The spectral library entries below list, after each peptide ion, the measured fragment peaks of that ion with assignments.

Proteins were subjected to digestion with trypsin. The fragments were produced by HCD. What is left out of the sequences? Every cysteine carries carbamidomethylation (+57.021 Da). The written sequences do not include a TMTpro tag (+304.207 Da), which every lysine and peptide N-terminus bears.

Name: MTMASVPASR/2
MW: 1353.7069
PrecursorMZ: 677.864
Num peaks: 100
104.053 25 Imm-M
112.087 59 Imm-R-NH3
115.087 18
116.071 25
141.102 50 internal PA-CO
157.108 20 y_1-H2O
158.093 66 y_1-NH3
159.077 12 internal AS
169.097 82 internal PA
175.119 327 y_1
202.119 39
230.170 91
232.177 18
233.096 25 internal TM
233.180 43
245.125 88 y_2-NH3
255.145 20
256.129 60 internal PAS
262.151 41 y_2
272.106 13
273.156 37
304.133 15 internal TMA
305.215 90 cleaved tag
316.162 35 y_3-NH3
333.188 12 y_3
370.210 60
373.154 32
388.219 14
391.165 19 internal TMAS
395.204 27
396.188 18
404.705 21
408.260 86 a_1
412.231 18 y_4-H2O
413.215 336 y_4-NH3
430.241 372 y_4
436.255 187 b_1
472.223 22
509.308 14 a_2
512.283 19 y_5-NH3
519.293 20 b_2-H2O
529.310 70 y_5
537.303 116 b_2
616.341 82 y_6
640.351 16 a_3
650.335 12 b_3-H2O
653.279 14
655.848 22
662.856 14
668.344 114 b_3
668.856 72 precursor-H2O^2
687.379 102 y_7
711.389 18 a_4
737.348 15
739.381 134 b_4
741.363 16
746.332 12
747.331 17
750.345 13
751.348 20
765.341 18
768.353 12
769.358 22
798.418 33 a_5
808.402 169 b_5-H2O
818.419 105 y_8
826.413 289 b_5
875.440 18
879.473 16
897.486 47 a_6
901.456 17 y_9-H2O
907.471 119 b_6-H2O
919.467 230 y_9
925.481 109 b_6
1050.508 77
1104.520 12
1107.530 35
1122.541 50
1125.552 116
1149.555 18
1150.557 32
1153.565 18
1154.568 35
1163.571 18
1164.559 15
1168.582 18
1175.573 25
1176.559 105
1179.571 59
1180.575 102
1181.574 113
1193.579 427
1194.578 792
1194.679 12
1197.590 552
1198.593 999
1222.573 34
1223.577 34
1225.585 34
1226.588 61
Match confidence: secure, 99%

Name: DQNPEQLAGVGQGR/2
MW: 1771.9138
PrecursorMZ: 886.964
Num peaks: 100
112.087 54 Imm-R-NH3
138.055 32
158.093 51 y_1-NH3
175.119 183 y_1
176.160 26
179.526 37
179.535 26
179.749 31
186.088 38 internal GQ
215.114 41 y_2-NH3
227.102 51 internal PE
230.170 233
232.140 61 y_2
232.177 55
233.180 86
243.109 27 internal QN
248.194 26
305.215 158 cleaved tag
322.241 33
348.257 45
355.161 135 internal PEQ
360.199 46 y_3
376.251 27
383.168 38
400.195 66 y_4-NH3
414.278 35
417.221 190 y_4
420.241 620 b_1
437.269 32
442.273 92
444.724 39
451.320 97
468.246 40 internal PEQL
508.753 62
516.288 67 y_5
520.305 76 a_2
539.286 40 internal PEQLA
548.300 212 b_2
555.359 29
556.285 79 y_6-NH3
565.294 28
565.329 27
573.311 236 y_6
578.347 30
580.362 51
596.305 30 internal PEQLAG
617.323 31
627.321 47 y_7-NH3
634.348 141 a_3
644.348 252 y_7
662.343 666 b_3
667.379 29
693.319 26
695.373 34
743.479 37
757.432 180 y_8
759.395 27 b_4
798.443 38
855.443 47
860.442 34
861.535 87
867.478 40
868.463 85 y_9-NH3
877.957 73 precursor-H2O^2
878.450 214 precursor-NH3^2
905.462 35
912.488 67
988.503 52 a_6
1014.536 56 y_10
1016.497 206 b_6
1093.575 33 y_11-H2O
1094.561 85 y_11-NH3
1111.586 842 y_11
1129.582 118 b_7
1200.619 100 b_8
1208.604 132 y_12-NH3
1225.630 218 y_12
1257.641 76 b_9
1335.680 75 y_13-H2O
1336.664 267 y_13-NH3
1353.688 738 y_13
1356.704 47 b_10
1451.693 41
1468.715 87
1540.742 28
1541.748 48
1543.758 121
1552.744 27
1594.757 66
1595.762 100
1597.774 106
1598.770 175
1600.778 133
1611.784 238
1612.785 554
1615.795 999
1617.803 852
1641.780 27
1642.790 38
1643.786 74
Match confidence: secure, 99%

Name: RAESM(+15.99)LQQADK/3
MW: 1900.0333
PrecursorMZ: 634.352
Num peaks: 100
101.071 212 Imm-Q
102.055 62 Imm-E
185.092 60
230.170 410
232.177 109
233.181 138
240.098 68
288.201 230
305.214 242 cleaved tag
317.204 68
331.201 89 b_3^2
339.715 64
360.720 157
374.220 75 y_4-H2O^2
374.718 80 b_4^2
388.288 156
402.239 115
416.236 108
445.773 100
448.236 130 b_5^2
451.320 777 y_1
458.781 159
461.317 60 b_1
472.779 120
481.292 90
490.780 137
515.327 65 b_2-NH3
522.810 212
536.808 412
538.353 71
542.321 59
543.323 62
545.321 141
554.809 86
565.981 62
566.348 529 y_2
568.806 161 b_7^2
586.839 152
589.660 166
600.837 342
607.344 216
612.685 114
613.019 999 precursor-CH4SO^3
622.336 106
625.385 90
636.350 98
637.385 563 y_3
644.371 142 b_3-NH3
661.396 97 b_3
685.357 62 y_9^2
693.869 313
702.875 76
713.391 70
725.867 71 b_10^2
726.431 131
731.401 131 b_4-NH3
748.419 201
765.443 286 y_4
766.922 92
804.441 98
814.438 129
829.947 82
830.444 119
831.460 158 b_5-CH4SO
831.951 184
838.457 232
838.957 437
840.463 608
870.956 125
872.462 152
876.478 100 y_5-NH3
878.436 91 b_5-NH3
893.501 67 y_5
916.557 141
944.551 138 b_6-CH4SO
980.554 76
1044.620 106
1063.608 65
1072.609 211 b_7-CH4SO
1105.609 116
1106.608 289
1107.610 318
1110.625 137
1111.628 211
1112.627 617
1136.607 72 b_7
1172.672 82
1200.668 98 b_8-CH4SO
1229.602 70
1230.608 80
1243.712 79
1271.705 62 b_9-CH4SO
1386.733 185 b_10-CH4SO
1404.743 63
1514.776 70
1516.771 145
1522.793 202
1524.800 136
1526.810 159
1550.790 60
Match confidence: secure, 99%

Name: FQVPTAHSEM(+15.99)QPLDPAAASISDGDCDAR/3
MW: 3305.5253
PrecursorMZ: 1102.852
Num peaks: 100
110.072 268 Imm-H
156.172 34
156.180 27
169.097 26 internal PA
175.119 98 y_1
181.097 30 y_3^2
181.109 23 internal AH-CO
183.150 27
209.104 24 internal AH
225.099 32 internal HS
230.171 67
233.180 43
240.135 48 internal PAA
246.156 431 y_2
276.102 36 internal M(+15.99)Q
305.215 69 cleaved tag
311.171 28 internal PAAA
326.171 95 internal PLD
388.288 40
390.141 77
404.284 25
407.205 31 internal PTAH
424.288 42 a_1
436.220 21
451.320 165
452.283 150 b_1
489.209 21
521.214 217 y_4
529.310 64
543.307 148 b_7^2
572.826 55
577.819 48 b_8-H2O^2
580.342 256 b_2
586.824 166 b_8^2
589.295 21
614.384 235
623.279 22 internal PTAHSE
634.352 55
637.346 40
642.339 114 b_9-H2O^2
651.344 229 b_9^2
651.414 81 a_3
678.409 45
679.411 522 b_3
692.368 26
692.863 148
693.263 482 y_6
701.376 69
715.859 33 b_10-H2O^2
724.366 21
724.862 133 b_10^2
733.375 103
742.895 31
747.885 34
756.892 149
758.410 23
774.894 51
779.887 36 b_11-H2O^2
788.891 218 b_11^2
808.287 37 y_7
834.374 34
837.415 21 b_12^2
859.498 24 b_5-H2O
877.510 105 b_5
879.960 27
883.504 70
886.512 70
887.516 121
890.522 49
893.955 26 b_13^2
895.321 139 y_8
898.379 36
910.465 26
919.473 115
920.551 25 a_6
930.542 34 b_6-H2O
942.467 25 b_14-H2O^2
947.545 21
948.547 236 b_6
951.473 126 b_14^2
1006.638 144
1008.406 58 y_9
1057.608 25 a_7
1070.560 79
1085.607 76 b_7
1095.438 123 y_10
1159.533 36
1160.444 21
1166.475 153 y_11
1172.637 29 b_8
1223.534 38
1237.511 128 y_12
1301.678 46 b_9
1308.551 48 y_13
1387.588 72 y_14-H2O
1405.603 999 y_14
1512.767 21
1520.629 92 y_15
1633.723 31 y_16
1730.766 174 y_17
Match confidence: secure, 99%

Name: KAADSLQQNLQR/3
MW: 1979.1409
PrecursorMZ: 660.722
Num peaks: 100
101.072 108 Imm-Q
110.072 80
112.087 57 Imm-R-NH3
116.071 44
120.081 61
158.093 73 y_1-NH3
175.119 558 y_1
179.170 40
183.077 87
200.103 372
230.171 384
232.177 59
233.181 118
242.150 55
249.099 52
269.125 55
286.152 85 y_2-NH3
303.178 82 y_2
305.215 252 cleaved tag
313.188 62
323.225 47
336.131 59
355.265 61
360.200 103
369.262 116 b_1^2
388.288 93
390.304 85
404.781 77 b_2^2
416.262 64 y_3
418.299 234
451.321 153
468.278 119
496.161 43
497.813 322 b_4^2
513.279 80 y_4-NH3
530.305 95 y_4
538.299 53
541.329 242 b_5^2
552.367 49
555.326 40
564.407 57
577.380 50
580.392 69
583.875 90
597.871 187 b_6^2
602.389 43
626.364 82
647.447 50
651.380 75
655.051 61 precursor-NH3^3
658.364 118 y_5
675.343 132
725.932 91 b_8^2
765.406 49
777.481 156
781.980 107
782.951 113 b_9^2
786.421 133 y_6
786.483 42
790.370 102
834.483 82
837.494 91
838.483 100
839.500 105 b_10^2
852.459 102
861.407 163
874.991 39
875.995 94
899.507 79 y_7
901.499 47
902.000 63
903.008 65
903.504 114
910.007 189
910.509 613
912.015 870
925.514 58
969.513 43 y_8-NH3
986.539 999 y_8
1008.476 225
1101.565 150 y_9
1121.561 107
1159.590 76
1160.591 87
1162.599 100
1163.601 133
1172.604 165 y_10
1243.641 342 y_11
1593.858 59
1642.858 47
1648.883 96
1652.893 58
1657.875 117
1659.875 296
1663.897 116
1665.900 485
1669.915 311
1693.895 92
1695.894 48
1697.920 42
Match confidence: secure, 99%

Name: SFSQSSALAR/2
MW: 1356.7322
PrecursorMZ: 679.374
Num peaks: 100
101.071 32 Imm-Q
110.072 66
112.087 56 Imm-R-NH3
114.067 30
116.071 34
120.081 42 Imm-F
158.093 85 y_1-NH3
175.119 483 y_1
185.129 32
198.087 22
216.098 27
228.098 21
229.130 76 y_2-NH3
230.170 154
232.177 38
233.181 71
246.156 48 y_2
304.672 23
305.214 126 cleaved tag
323.226 25
342.214 45 y_3-NH3
359.242 35 y_3
364.251 26 a_1
368.701 65
376.288 22
377.707 33
388.288 30
392.247 122 b_1
404.283 32
412.218 59
418.299 47
421.222 31
430.277 50 y_4
434.258 36
446.728 93
451.320 85
455.733 47
491.250 42
511.321 19 a_2
517.309 49 y_5
522.359 28
539.316 94 b_2
562.353 37
590.348 20
598.353 21 a_3
604.342 62 y_6
608.335 40 b_3-H2O
626.347 80 b_3
628.855 32
629.356 76
646.901 22
647.404 224
664.368 21
670.368 82 precursor-H2O^2
689.417 21
704.467 20
726.407 22 a_4
732.400 45 y_7
736.397 20 b_4-H2O
754.405 86 b_4
819.432 100 y_8
823.429 20 b_5-H2O
841.439 50 b_5
910.460 60 b_6-H2O
928.471 77 b_6
966.501 103 y_9
971.510 28 a_7
981.496 54 b_7-H2O
999.507 175 b_7
1053.532 78
1084.595 19 a_8
1096.561 27
1097.564 41
1110.559 36
1112.590 64 b_8
1125.567 49
1128.576 114
1132.662 41
1133.663 64
1136.673 47
1137.681 51
1138.683 57
1166.588 19
1167.592 41
1170.607 20
1172.614 25
1178.590 36
1179.584 131
1182.596 91
1183.594 117
1185.602 108
1196.604 442
1197.604 999
1200.615 830
1202.623 795
1225.601 41
1226.602 53
1227.608 57
1228.609 64
1231.627 30
Match confidence: secure, 99%